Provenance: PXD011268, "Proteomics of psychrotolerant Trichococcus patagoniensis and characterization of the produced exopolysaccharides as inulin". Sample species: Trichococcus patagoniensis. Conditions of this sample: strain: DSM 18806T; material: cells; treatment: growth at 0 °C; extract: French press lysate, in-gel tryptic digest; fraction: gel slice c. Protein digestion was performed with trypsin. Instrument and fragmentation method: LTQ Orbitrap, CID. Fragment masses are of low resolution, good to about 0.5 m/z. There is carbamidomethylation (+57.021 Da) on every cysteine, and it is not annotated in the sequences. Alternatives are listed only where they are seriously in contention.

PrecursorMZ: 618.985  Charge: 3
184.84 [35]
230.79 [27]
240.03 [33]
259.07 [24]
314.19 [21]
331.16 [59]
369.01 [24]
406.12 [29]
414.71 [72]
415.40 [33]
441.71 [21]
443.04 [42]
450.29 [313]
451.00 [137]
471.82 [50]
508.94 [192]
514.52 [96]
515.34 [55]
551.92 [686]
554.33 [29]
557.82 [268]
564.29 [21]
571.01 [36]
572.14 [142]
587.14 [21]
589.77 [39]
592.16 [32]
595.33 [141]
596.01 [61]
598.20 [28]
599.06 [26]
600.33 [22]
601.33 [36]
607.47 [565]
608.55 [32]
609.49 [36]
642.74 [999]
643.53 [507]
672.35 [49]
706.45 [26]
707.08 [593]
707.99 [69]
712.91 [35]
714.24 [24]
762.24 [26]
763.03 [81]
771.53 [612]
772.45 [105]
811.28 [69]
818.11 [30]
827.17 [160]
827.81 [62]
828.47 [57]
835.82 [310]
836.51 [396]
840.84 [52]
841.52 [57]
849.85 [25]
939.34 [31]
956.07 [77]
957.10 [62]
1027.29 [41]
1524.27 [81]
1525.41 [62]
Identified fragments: 450.29 y(8)++, 607.47 y(11)++ +ANE, 642.74 y(12)++ +A, 707.08 y(13)++ +K, 771.53 y(14)++ +E, 835.82 y(15)++ +E, 557.82 y(15)+++, 595.33 y(16)+++ +L, 184.84 b(2) +AL, 827.17 b(8), 956.07 b(9) +E, 1027.29 b(10) +A, 1524.27 b(15), 763.03 b(15)++, 840.84 b(16)++ +R, 714.24 y(6)-NH3, 811.28 y(7)-NH3, 572.14 y(4)-NH3 or y(10)++, 1525.41 b(15) isotope
Top candidate: ALEEKAANEAPAAEERR
P(correct): 0.99
Close rivals: -
Modified residues: none
Monoisotopic mass: 1853.9232 Da
Share of listed intensity explained: 57%
Bond coverage: 11 of 16
Protein: SSU ribosomal protein S1P (C8U37_10772, A0A2T5ILJ9)